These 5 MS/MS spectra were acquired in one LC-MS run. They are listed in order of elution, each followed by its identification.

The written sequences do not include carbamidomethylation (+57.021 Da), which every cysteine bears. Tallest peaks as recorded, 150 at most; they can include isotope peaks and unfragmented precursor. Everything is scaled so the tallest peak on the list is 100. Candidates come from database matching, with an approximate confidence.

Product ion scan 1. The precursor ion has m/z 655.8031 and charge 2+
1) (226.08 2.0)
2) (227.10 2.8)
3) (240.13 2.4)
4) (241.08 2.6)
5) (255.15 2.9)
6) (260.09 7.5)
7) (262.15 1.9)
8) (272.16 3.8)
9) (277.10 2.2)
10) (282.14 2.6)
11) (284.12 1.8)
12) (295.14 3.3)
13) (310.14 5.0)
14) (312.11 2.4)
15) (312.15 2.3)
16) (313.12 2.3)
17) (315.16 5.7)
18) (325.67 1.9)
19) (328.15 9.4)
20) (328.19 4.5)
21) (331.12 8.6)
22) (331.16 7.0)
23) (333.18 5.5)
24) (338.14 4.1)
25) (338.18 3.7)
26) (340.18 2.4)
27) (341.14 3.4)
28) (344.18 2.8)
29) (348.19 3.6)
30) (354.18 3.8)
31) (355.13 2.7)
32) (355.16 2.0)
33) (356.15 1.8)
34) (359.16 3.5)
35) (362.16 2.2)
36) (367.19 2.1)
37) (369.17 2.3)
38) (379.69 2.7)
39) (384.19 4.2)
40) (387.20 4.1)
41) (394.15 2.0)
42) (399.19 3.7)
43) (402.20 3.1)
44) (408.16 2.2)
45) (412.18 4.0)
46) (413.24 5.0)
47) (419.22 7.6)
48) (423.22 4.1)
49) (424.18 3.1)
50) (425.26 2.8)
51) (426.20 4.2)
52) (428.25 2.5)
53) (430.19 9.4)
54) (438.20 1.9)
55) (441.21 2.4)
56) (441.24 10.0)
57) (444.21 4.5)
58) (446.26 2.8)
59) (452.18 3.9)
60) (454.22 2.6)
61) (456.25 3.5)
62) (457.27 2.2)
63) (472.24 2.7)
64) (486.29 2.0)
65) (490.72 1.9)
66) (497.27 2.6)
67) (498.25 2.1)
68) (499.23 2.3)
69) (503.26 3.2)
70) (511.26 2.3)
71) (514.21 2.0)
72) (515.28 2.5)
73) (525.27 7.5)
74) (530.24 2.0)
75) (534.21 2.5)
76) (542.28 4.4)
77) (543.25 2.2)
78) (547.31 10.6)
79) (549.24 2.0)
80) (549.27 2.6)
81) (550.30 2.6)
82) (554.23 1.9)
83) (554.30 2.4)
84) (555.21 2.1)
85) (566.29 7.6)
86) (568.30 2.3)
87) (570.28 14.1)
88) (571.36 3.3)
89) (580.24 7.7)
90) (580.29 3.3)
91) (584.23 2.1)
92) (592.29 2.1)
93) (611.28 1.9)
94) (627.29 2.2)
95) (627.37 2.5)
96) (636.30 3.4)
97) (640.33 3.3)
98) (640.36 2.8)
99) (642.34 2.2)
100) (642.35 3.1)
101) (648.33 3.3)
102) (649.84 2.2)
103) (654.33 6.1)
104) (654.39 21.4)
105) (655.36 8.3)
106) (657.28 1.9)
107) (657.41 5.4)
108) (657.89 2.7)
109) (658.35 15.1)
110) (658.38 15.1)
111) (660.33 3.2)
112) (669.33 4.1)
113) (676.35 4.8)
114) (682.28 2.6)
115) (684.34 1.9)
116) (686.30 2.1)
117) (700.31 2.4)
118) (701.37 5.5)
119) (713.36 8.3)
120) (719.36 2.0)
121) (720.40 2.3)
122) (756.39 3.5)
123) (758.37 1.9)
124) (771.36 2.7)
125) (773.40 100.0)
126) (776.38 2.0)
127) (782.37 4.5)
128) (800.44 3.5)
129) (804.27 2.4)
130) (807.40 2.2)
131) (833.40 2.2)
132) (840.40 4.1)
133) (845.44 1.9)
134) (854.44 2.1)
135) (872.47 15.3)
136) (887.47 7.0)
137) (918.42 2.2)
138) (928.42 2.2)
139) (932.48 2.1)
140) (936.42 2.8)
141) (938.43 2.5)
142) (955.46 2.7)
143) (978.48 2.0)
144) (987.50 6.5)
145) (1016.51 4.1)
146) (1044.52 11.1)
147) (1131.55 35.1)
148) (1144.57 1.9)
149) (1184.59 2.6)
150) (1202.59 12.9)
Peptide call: EPENQFFANSK (probable, 90%)
Ion assignments: 227.10: b2; 328.15: a3; 331.16: y3-NH3; 338.14: b3-H2O; 348.19: y3; 356.15: b3; 402.20: y4-NH3; 419.22: y4; 452.18: b4-H2O; 549.27: y5-NH3; 566.29: y5; 580.24: b5-H2O; 713.36: y6; 938.43: y8-NH3; 955.46: y8

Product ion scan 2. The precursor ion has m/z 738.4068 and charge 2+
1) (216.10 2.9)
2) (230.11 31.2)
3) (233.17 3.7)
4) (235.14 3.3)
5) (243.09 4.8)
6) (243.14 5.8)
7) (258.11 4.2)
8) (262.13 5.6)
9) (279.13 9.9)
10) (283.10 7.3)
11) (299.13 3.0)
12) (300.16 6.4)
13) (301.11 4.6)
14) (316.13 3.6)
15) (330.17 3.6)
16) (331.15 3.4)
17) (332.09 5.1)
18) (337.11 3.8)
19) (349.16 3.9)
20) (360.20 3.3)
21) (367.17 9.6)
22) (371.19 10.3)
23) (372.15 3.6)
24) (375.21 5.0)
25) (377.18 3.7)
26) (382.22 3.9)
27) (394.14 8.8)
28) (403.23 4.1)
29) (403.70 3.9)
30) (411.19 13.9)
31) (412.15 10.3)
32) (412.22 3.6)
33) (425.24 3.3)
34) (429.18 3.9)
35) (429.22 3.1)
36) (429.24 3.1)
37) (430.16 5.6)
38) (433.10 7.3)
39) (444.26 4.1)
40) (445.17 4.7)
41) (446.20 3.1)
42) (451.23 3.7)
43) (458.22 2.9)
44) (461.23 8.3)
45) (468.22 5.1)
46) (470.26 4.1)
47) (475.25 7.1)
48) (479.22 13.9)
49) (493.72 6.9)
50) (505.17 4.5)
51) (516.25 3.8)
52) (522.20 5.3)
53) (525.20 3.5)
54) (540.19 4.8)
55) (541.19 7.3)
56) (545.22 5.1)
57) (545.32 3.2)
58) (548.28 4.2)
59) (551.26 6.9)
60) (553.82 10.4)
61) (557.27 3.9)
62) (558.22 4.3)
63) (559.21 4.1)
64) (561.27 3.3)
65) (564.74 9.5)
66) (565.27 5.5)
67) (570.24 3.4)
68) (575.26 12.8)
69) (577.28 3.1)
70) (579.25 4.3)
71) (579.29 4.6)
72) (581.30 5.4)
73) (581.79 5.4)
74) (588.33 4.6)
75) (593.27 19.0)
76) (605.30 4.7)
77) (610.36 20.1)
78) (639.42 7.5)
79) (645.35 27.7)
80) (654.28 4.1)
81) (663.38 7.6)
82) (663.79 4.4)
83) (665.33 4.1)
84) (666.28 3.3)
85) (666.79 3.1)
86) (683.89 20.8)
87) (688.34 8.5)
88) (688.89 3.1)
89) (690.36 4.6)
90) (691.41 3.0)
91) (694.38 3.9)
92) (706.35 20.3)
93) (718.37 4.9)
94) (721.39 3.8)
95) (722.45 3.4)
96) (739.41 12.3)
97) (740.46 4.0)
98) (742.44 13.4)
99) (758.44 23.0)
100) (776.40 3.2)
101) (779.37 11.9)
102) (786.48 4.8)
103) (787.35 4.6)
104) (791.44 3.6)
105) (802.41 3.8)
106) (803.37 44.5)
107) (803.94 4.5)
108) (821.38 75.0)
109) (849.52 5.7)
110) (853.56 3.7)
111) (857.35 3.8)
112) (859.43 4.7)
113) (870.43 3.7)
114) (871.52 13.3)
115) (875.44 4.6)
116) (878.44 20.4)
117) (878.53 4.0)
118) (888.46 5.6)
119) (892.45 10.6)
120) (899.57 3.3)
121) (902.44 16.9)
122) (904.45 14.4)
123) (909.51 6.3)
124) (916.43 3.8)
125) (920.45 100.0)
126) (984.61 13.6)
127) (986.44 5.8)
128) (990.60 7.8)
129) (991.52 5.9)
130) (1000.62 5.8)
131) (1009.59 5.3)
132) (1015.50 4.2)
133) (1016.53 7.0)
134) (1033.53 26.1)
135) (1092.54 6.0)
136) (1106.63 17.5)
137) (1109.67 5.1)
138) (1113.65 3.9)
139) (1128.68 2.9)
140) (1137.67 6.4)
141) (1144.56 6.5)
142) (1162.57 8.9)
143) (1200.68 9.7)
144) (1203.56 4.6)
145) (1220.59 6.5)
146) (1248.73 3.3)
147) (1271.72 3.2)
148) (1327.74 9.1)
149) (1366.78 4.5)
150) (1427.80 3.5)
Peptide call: FGASELLLGLNVDK (probable, 90%)
Ion assignments: 458.22: y4-NH3; 475.25: y4; 588.33: y5; 645.35: y6; 718.37: b7; 758.44: y7; 871.52: y8; 984.61: y9; 1113.65: y10; 1200.68: y11; 1271.72: y12
Probably mixed in: LGEHNIDVLEGNEQFINAAK, charge 3, m/z 737.70; its peaks: 300.16: b3; 403.23: y4; 551.26: b5; 663.38: y6; 779.37: b7; 791.44: y7; 878.44: b8; 991.52: b9; 1220.59: y11

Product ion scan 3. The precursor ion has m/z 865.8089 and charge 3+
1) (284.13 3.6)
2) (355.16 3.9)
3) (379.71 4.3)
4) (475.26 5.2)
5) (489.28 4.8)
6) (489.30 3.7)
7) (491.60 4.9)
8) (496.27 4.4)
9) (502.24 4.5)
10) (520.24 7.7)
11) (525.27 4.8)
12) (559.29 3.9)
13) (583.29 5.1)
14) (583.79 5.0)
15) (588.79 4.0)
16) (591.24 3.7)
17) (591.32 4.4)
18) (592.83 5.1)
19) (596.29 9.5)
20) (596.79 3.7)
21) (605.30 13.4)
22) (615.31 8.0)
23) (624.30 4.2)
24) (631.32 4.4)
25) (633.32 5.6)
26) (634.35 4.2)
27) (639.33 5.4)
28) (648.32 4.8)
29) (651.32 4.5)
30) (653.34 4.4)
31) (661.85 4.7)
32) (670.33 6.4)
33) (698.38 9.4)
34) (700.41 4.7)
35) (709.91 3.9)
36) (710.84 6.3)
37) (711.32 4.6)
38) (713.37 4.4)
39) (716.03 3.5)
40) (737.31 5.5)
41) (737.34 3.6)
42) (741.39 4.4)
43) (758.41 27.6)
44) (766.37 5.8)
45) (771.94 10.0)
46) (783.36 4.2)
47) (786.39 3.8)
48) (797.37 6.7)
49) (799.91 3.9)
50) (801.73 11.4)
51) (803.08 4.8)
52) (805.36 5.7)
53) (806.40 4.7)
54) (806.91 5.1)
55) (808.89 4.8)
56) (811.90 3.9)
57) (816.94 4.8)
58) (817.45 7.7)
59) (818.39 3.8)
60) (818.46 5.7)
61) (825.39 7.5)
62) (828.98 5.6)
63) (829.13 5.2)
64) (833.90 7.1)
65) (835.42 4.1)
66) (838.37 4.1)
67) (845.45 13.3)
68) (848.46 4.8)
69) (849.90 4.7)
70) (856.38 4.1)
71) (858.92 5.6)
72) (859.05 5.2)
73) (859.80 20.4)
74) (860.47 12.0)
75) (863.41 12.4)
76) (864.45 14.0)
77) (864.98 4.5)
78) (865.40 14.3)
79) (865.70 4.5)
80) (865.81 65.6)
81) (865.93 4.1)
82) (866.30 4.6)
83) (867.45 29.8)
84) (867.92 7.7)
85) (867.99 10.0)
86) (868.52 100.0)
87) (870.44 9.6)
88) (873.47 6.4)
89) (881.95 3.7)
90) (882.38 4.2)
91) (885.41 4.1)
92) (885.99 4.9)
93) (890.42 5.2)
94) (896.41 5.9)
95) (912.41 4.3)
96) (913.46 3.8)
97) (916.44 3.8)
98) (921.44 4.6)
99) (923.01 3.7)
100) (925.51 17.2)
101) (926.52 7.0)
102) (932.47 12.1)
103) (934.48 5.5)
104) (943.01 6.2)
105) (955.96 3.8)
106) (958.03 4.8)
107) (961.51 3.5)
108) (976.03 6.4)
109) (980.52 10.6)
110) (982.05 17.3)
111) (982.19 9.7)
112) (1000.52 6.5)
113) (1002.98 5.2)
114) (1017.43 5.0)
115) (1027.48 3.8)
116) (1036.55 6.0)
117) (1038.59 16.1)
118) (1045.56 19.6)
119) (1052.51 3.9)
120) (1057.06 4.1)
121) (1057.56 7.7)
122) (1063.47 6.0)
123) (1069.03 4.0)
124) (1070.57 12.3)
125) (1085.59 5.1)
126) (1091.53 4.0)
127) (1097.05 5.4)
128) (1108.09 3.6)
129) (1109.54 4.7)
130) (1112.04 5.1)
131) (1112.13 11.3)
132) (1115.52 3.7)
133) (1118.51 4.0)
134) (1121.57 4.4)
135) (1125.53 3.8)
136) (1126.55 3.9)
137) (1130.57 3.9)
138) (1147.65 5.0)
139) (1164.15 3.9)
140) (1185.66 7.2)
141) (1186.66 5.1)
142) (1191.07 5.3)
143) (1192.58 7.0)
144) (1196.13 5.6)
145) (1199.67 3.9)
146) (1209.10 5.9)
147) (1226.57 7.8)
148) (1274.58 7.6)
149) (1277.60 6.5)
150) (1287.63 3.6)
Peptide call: EATAFLLDVLKPNLPEHAFLQTK (probable, 90%)
Ion assignments: 284.13: b3-H2O; 355.16: b4-H2O; 489.30: y4; 520.24: b5; 592.83: b11-NH3^2; 615.31: b6-H2O; 633.32: b6; 698.38: b13-NH3^2; 859.80: precursor-H2O^3; 865.81: precursor^3; 867.99: y15^2; 925.51: y16^2; 980.52: b18^2; 982.05: y17^2; 1038.59: y18^2; 1045.56: b19-NH3^2; 1070.57: y9; 1112.13: y19^2; 1147.65: y20^2

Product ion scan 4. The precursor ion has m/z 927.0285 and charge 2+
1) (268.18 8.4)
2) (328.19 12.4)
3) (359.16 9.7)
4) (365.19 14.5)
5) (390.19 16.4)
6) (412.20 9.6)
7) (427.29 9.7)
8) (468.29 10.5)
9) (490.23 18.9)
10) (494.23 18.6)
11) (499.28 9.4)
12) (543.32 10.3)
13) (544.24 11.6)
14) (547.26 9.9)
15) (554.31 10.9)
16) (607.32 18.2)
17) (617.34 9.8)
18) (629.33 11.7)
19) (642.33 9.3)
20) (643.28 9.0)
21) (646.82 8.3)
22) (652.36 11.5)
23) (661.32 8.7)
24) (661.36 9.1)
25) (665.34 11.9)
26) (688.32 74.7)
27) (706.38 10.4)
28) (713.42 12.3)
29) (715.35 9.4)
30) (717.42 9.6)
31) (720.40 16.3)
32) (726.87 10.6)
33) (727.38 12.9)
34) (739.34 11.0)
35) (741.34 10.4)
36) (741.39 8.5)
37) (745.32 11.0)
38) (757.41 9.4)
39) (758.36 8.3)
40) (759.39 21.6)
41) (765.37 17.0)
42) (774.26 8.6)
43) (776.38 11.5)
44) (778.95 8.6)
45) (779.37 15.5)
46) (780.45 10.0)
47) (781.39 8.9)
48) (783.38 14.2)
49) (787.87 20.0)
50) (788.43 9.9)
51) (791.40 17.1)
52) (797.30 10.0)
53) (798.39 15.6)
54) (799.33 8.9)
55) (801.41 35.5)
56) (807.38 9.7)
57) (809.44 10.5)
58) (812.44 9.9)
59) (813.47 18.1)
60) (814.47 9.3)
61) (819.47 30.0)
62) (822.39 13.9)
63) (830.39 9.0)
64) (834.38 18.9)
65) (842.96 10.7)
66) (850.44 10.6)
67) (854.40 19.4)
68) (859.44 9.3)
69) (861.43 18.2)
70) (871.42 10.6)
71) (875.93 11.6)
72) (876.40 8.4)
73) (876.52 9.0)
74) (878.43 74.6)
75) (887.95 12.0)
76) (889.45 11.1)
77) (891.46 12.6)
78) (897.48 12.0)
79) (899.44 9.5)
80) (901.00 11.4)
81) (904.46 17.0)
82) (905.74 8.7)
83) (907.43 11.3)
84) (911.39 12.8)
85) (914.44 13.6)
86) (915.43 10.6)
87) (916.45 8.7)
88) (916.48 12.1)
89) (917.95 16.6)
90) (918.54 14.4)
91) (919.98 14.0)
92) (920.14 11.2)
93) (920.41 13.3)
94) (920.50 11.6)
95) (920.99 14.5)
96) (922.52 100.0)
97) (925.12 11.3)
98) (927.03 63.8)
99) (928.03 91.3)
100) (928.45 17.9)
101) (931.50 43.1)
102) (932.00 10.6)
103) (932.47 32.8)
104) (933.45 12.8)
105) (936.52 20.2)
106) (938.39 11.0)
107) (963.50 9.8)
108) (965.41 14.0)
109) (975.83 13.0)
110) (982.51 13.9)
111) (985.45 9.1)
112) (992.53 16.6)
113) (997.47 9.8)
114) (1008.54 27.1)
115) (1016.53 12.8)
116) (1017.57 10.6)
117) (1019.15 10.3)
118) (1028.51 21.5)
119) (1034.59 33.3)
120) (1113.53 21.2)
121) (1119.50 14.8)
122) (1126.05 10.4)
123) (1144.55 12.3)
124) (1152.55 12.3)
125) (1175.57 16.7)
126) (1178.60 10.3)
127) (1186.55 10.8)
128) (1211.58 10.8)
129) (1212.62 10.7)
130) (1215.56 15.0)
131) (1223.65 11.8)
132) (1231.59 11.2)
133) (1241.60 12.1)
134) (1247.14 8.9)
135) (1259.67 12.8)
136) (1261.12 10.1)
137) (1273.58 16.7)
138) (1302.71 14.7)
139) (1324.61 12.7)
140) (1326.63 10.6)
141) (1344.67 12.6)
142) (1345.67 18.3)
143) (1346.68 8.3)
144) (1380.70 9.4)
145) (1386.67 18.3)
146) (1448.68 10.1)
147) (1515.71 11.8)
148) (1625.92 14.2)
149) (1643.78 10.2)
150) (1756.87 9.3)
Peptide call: VQHELLVVFASQLLEK (probable, 90%)
Ion assignments: 365.19: b3; 494.23: b4; 607.32: b5; 717.42: y6; 720.40: b6; 780.45: b14-H2O^2; 813.47: y14^2; 819.47: b7; 918.54: b8; 927.03: precursor^2; 1034.59: y9; 1625.92: y14

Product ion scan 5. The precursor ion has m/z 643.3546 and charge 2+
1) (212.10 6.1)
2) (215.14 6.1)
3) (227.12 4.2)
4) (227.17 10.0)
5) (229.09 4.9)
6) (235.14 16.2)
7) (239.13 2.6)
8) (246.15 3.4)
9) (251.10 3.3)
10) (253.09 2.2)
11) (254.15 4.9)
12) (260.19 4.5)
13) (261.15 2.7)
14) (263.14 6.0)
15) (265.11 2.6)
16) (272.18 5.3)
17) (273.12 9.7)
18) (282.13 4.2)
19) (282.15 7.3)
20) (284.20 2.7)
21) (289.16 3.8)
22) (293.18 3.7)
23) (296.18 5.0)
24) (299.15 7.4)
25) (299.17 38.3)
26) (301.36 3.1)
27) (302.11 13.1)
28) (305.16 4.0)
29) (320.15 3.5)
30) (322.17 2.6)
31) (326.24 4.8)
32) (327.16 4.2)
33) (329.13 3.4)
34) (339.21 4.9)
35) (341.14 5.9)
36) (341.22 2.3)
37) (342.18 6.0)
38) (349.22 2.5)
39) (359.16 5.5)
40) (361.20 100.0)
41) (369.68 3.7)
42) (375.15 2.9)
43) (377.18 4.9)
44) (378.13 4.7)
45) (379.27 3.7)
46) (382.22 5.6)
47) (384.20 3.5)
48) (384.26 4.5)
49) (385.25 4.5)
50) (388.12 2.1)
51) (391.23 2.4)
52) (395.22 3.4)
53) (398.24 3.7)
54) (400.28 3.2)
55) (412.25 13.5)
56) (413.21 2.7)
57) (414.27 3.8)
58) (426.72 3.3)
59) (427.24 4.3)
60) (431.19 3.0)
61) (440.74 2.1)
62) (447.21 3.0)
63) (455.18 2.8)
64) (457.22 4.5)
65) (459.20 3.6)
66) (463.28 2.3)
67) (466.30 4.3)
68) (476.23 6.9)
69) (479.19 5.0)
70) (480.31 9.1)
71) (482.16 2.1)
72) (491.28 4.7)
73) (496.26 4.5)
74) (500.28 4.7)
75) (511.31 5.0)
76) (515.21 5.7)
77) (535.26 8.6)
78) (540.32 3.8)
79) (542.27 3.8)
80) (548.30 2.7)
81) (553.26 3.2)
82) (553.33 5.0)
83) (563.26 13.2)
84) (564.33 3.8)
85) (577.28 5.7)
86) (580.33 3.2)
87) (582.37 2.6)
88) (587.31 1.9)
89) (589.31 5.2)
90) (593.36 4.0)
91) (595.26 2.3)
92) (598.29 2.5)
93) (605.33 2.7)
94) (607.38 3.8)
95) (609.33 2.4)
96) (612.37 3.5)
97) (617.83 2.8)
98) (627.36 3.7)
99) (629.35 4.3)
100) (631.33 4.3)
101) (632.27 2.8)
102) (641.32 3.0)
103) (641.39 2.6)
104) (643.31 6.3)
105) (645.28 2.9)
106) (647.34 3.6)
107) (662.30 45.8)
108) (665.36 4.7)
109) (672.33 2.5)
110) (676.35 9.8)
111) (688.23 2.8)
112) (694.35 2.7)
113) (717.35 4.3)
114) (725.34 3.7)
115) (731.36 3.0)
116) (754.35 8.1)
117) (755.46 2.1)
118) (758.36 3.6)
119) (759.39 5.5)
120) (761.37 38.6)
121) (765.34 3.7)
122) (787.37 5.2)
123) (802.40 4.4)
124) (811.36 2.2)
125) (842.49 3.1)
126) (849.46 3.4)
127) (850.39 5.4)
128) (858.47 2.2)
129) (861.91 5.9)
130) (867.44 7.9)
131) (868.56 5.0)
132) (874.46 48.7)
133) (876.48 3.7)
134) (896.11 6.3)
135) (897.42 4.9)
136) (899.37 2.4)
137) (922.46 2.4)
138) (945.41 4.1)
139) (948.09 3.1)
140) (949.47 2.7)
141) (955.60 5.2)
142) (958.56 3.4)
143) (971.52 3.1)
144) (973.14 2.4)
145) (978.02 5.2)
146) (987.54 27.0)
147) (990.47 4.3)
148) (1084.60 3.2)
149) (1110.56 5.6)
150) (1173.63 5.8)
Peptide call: LGQLLVWDWR (confident, 99%)
Ion assignments: 227.17: internal-LL; 282.15: b3-NH3; 299.17: b3; 302.11: internal-WD; 326.24: internal-LLV; 361.20: y2; 384.26: a4; 395.22: b4-NH3; 412.25: b4; 459.20: y3-NH3; 476.23: y3; 607.38: b6-NH3; 645.28: y4-NH3; 662.30: y4; 761.37: y5; 874.46: y6; 987.54: y7

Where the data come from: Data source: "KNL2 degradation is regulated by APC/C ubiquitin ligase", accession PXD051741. Species sampled: Arabidopsis thaliana. Recorded for this sample: extract: IgG bead affinity purification, in-gel tryptic digest. Protease for the digest: trypsin. Acquired on maXis.